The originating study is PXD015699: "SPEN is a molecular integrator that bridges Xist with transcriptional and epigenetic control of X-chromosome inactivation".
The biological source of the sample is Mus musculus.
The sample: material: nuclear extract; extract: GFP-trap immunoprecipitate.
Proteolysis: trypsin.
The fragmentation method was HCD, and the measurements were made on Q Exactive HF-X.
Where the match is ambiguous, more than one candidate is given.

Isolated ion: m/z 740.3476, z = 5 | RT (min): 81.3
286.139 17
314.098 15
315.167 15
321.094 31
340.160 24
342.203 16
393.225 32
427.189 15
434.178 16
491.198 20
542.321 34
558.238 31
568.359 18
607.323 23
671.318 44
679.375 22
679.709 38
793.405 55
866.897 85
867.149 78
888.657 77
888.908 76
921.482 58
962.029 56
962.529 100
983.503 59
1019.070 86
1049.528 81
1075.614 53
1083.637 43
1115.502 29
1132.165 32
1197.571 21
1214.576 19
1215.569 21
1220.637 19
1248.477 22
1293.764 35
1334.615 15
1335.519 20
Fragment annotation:
393.225,y3+
607.323,y5+
793.405,y6+
921.482,y7+
1220.637,y10+
983.503,y16++
Top hit: FSGDLDDQTCREDLHFLFSNHGEIKWVDFAR
Posterior probability: 0.60
Could also be: none
Measured neutral mass: 3696.702 Da